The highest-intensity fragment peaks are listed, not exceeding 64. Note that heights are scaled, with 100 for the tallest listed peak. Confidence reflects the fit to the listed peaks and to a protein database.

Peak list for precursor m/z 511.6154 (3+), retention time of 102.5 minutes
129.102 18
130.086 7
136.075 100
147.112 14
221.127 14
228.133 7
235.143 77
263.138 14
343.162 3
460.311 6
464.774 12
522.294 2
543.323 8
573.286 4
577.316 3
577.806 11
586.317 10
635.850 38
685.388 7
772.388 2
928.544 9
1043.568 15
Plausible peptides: {"YVVQDGPAKDLSIK": 0.99}
Modifications: none | Elemental formula: C69H113N17O22 | Protein's organism: Pseudomonas putida | Measured neutral mass: 1531.824 Da
Ions assigned: 129.102 y1-H2O, 130.086 y1-NH3, 136.075 immonium Y, 147.112 y1, 228.133 int. VQ, 235.143 a2, 263.138 b2, 343.162 int. VQD, 460.311 y4, 464.774 y9 2+, 522.294 y10 2+, 577.316 y11-H2O 2+, 577.806 y11-NH3 2+, 586.317 y11 2+, 635.850 y12 2+, 685.388 y13 2+, 928.544 y9, 1043.568 y10

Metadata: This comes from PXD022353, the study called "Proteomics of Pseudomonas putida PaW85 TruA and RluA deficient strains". This one is from Pseudomonas putida KT2440. Conditions of this sample: strain: PaW85 (KT2440 isogenic); material: whole cells; genotype: wild type; medium: M9 glucose + casamino acids; time: mid-log phase. Proteins were cut into peptides with trypsin. The mass spectrometer was LTQ Orbitrap XL.